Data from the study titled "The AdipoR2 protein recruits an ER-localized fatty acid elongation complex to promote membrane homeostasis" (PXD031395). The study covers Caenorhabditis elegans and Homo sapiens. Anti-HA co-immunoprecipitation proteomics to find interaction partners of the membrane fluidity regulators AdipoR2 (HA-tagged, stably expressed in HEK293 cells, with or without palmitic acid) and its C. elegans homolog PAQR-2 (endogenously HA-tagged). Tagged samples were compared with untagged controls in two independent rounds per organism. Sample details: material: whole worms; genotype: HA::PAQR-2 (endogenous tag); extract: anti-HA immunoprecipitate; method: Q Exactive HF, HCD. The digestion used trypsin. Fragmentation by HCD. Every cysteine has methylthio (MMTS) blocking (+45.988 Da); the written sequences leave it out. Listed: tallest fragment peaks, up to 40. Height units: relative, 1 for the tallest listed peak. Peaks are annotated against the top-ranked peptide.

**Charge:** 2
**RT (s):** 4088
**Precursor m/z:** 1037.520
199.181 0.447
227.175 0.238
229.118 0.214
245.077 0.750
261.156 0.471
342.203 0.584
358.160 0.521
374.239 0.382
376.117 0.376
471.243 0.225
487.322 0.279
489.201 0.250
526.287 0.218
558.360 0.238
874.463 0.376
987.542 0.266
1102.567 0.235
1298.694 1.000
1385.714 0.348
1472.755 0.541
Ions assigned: y2 +NK (261.16), y3 +L (374.24), y4 +L (487.32), y5 +A (558.36), y8 +SND (874.46), y9 +L (987.54), y10 +D (1102.57), y12 +PV (1298.69), y13 +S (1385.71), y14 +S (1472.76), b2 +IL (227.18), b3 +D (342.20), b4 +E (471.24), a2 (199.18), internal LD (229.12), internal DE (245.08), internal LDE (358.16), internal DEM (376.12), internal LDEM (489.20)
Proposed sequence: ILDEMSSPVDLSNDALLNK
Assignment confidence: 0.99
PTMs: none; Formula: C88H148N22O33S; Monoisotopic mass: 2073.0300 Da; Bond coverage: 13 of 18; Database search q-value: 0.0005; Protein: T-complex protein 1 subunit delta (cct-4, P47208); Measured neutral mass: 2073.025 Da; Residues the ladder does not order: P8-V9, S12-D14, N18-K19